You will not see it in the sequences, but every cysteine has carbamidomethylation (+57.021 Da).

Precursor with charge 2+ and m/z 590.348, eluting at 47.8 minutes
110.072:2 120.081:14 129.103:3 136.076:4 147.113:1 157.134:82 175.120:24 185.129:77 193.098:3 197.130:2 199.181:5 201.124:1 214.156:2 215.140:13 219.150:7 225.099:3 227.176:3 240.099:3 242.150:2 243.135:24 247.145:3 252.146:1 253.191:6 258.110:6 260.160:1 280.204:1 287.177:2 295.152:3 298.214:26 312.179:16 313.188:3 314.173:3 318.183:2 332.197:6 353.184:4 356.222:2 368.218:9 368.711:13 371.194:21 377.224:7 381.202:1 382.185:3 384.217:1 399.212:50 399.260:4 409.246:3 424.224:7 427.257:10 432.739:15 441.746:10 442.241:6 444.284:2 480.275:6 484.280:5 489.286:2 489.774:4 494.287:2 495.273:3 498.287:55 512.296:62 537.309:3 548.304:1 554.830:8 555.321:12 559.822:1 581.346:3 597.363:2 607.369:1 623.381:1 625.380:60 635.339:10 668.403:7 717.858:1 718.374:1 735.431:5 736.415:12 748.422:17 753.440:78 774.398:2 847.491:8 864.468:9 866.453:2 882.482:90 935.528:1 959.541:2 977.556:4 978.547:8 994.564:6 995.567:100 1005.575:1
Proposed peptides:
* AILEQILSHR: 99%
Measured neutral mass: 1178.681 Da | Order taken from the database: none
Fragment assignments:
m/z 995.567: y8
m/z 882.482: y7
m/z 157.134: a2
m/z 753.440: y6
m/z 185.129: b2
m/z 512.296: y4
m/z 625.380: y5
m/z 498.287: y8^2+
m/z 399.212: y3
m/z 298.214: b3
m/z 175.120: y1
m/z 243.135: internal-LE
m/z 371.194: internal-LEQ
m/z 312.179: y2
m/z 432.739: y7-H2O^2+
m/z 215.140: internal-LE-CO
m/z 368.711: y6-NH3^2+
m/z 555.321: b5
m/z 736.415: y6-NH3
m/z 441.746: y7^2+
m/z 427.257: b4
m/z 864.468: y7-H2O
m/z 368.218: y6-H2O^2+
m/z 978.547: y8-NH3
m/z 554.830: y9^2+
m/z 377.224: y6^2+
m/z 668.403: b6
m/z 258.110: internal-EQ
m/z 484.280: internal-ILEQ
m/z 735.431: y6-H2O
m/z 199.181: internal-IL-CO
m/z 353.184: internal-LEQ-H2O
m/z 399.260: a4
m/z 489.774: y8-NH3^2+
m/z 977.556: y8-H2O
m/z 409.246: b4-H2O
m/z 382.185: y3-NH3
m/z 227.176: internal-IL
m/z 581.346: precursor-H2O^2+
m/z 295.152: y2-NH3
m/z 240.099: internal-EQ-H2O
m/z 537.309: b5-H2O
m/z 495.273: y4-NH3
m/z 225.099: internal-SH
m/z 242.150: internal-QI
m/z 494.287: y4-H2O
m/z 214.156: internal-QI-CO
m/z 110.072: immonium H
m/z 356.222: internal-ILE
m/z 489.286: y8-H2O^2+
m/z 1005.575: b9
m/z 607.369: y5-H2O
m/z 381.202: y3-H2O
m/z 201.124: internal-LS
m/z 280.204: b3-H2O

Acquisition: Sample source (organism): Homo sapiens. Fragmentation: HCD.